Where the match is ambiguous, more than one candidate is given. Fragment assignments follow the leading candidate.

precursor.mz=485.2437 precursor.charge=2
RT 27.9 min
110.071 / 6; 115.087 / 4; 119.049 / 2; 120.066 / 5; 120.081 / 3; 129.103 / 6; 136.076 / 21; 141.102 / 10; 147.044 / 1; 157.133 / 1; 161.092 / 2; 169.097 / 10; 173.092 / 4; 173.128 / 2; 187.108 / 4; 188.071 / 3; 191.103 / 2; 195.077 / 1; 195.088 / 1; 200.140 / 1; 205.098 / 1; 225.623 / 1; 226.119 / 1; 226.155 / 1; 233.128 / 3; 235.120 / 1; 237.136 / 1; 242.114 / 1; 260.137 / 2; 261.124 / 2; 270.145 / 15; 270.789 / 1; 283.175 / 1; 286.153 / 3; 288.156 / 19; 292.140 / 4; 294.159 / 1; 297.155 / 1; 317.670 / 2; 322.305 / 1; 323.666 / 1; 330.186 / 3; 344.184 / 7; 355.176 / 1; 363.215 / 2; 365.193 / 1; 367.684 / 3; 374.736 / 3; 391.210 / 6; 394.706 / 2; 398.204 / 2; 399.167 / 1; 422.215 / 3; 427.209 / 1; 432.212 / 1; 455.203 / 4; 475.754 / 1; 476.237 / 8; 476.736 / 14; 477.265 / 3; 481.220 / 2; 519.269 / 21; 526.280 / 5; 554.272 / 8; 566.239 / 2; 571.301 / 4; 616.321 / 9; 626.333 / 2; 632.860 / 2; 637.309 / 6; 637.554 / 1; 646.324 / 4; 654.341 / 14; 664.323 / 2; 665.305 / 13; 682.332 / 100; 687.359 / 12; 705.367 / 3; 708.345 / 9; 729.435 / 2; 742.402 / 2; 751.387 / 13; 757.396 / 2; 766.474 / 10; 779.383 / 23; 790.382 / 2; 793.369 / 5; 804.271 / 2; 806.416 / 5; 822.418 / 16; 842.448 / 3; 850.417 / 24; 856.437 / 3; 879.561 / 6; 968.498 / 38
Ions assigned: 682.332 b6 | 850.417 b8 | 779.383 b7 | 136.076 imm. Y | 519.269 internal PGHVQ | 288.156 y3 | 270.145 y3-H2O | 654.341 a6 | 751.387 a7 | 665.305 b6-NH3 | 141.102 internal PA-CO | 169.097 internal PA | 616.321 internal PGHVQP | 476.237 precursor-H2O 2+ | 554.272 b5 | 391.210 internal PGHV | 110.071 imm. H | 806.416 y8 | 120.066 y1 | 526.280 a5 | 173.092 y2-H2O | 292.140 internal PGH | 455.203 b4 | 233.128 a2 | 422.215 internal GHVQ | 261.124 b2 | 664.323 b6-H2O | 317.670 y6-H2O 2+ | 191.103 y2 | 394.706 y8-H2O 2+ | 398.204 y4-H2O | 297.155 internal QPA | 195.088 internal GH | 237.136 internal HV | 427.209 a4 | 226.119 internal QP | 365.193 internal HVQ | 294.159 internal GHV
Possible peptides:
* YPGHVQPAT, probability 0.55
* YRYAQPAT, probability 0.45
Neutral mass: 968.473 Da

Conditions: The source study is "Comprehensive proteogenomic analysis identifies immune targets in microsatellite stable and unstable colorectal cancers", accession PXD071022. The biological source of the sample is Homo sapiens. Sample conditions: material: primary tumor tissue (colon); clinical group: colorectal adenocarcinoma; extract: HLA class I peptides (W6/32 immunoprecipitation). The peptides under study were measured in the absence of a protease digestion step. Mass spectrometer used: Orbitrap Ascend.